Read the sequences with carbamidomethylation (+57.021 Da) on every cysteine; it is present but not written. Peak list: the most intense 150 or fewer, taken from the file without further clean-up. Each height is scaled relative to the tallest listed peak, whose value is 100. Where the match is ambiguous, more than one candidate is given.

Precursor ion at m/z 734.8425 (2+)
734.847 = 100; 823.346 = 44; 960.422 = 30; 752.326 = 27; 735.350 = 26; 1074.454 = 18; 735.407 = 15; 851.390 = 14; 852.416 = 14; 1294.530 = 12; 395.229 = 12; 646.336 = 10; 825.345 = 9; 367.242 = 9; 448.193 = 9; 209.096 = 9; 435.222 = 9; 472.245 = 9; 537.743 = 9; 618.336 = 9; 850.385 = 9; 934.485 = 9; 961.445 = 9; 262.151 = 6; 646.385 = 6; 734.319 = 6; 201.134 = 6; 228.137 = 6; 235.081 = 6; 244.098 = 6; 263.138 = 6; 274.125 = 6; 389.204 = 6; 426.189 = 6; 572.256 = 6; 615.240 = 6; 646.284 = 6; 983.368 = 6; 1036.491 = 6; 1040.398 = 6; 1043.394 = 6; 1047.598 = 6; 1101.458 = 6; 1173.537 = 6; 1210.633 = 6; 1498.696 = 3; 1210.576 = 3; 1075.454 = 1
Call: (pyro)-QALVNHAEEFGDR (fairly confident, 90%)
Theoretical neutral mass: 1467.6743 Da
Intensity explained: 53%
Bond coverage: 5 of 12
Neutral mass: 1467.670 Da
Order taken from the database: Q1-L3, E8-R13
Interpreted peaks: 752.326 = y6, 823.346 = y7, 960.422 = y8, 1074.454 = y9, 537.743 = y9++, 1173.537 = y10, 395.229 = b4, 646.336 = b6, 618.336 = a6, 734.847 = prec++, 735.350 = prec++ M+1, 1075.454 = y9 M+1

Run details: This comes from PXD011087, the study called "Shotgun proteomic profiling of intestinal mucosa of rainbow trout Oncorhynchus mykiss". The biological material was derived from Oncorhynchus mykiss. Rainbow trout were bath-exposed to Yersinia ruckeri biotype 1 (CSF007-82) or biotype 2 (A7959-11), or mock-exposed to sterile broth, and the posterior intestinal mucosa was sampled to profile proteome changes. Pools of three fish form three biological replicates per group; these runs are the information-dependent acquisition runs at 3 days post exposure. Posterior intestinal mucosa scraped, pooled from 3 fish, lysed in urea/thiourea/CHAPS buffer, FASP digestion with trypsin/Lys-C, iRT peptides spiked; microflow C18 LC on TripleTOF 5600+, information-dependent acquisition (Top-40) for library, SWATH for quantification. Proteins were digested with trypsin. Spectrometer: TripleTOF 5600.